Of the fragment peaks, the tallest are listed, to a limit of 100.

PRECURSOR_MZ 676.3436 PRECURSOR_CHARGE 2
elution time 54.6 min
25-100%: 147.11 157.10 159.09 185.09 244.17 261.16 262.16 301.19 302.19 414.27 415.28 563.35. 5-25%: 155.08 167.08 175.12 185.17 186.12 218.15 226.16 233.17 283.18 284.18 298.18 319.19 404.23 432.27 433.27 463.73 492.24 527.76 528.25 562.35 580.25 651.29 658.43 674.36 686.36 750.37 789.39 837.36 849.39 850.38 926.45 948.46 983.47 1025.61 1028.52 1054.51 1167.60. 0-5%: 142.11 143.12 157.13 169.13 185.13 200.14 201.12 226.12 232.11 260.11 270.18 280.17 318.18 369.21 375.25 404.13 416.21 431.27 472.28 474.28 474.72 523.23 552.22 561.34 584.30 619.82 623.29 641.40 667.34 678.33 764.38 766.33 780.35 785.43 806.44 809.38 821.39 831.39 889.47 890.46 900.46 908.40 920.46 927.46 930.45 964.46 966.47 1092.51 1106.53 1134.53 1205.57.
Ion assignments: [(147.11, "y1"), (218.15, "y2"), (404.23, "y3"), (674.36, "y6"), (789.39, "y7"), (926.45, "y8"), (463.73, "y8 2+"), (983.47, "y9"), (492.24, "y9 2+"), (1054.51, "y10"), (527.76, "y10 2+"), (1167.60, "y11"), (584.30, "y11 2+"), (619.82, "y12 2+"), (185.09, "b2"), (298.18, "b3"), (369.21, "b4"), (678.33, "b7"), (849.39, "b9"), (948.46, "b10"), (1134.53, "b11"), (1205.57, "b12"), (200.14, "y2-H2O"), (201.12, "y2-NH3"), (167.08, "b2-H2O"), (280.17, "b3-H2O"), (831.39, "b9-H2O"), (930.45, "b10-H2O"), (157.10, "a2"), (270.18, "a3"), (821.39, "a9"), (920.46, "a10"), (1106.53, "a11"), (667.34, "p-H2O 2+"), (159.09, "Imm-W")]
Putative peptide: [+42.0106]-AAIAGHDGNVWAK (prob. 0.75)

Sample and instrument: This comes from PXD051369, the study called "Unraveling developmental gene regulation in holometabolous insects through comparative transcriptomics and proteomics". The sample was obtained from Bombyx mori. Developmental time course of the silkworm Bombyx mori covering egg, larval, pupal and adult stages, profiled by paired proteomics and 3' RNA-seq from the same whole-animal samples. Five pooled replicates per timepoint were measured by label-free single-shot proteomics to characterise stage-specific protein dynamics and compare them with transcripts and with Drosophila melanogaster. Recorded for this sample: material: whole animal; time: pupa, day 3 post-pupation; stage: pupa. Digest: trypsin. Instrument: Orbitrap Exploris 480, HCD.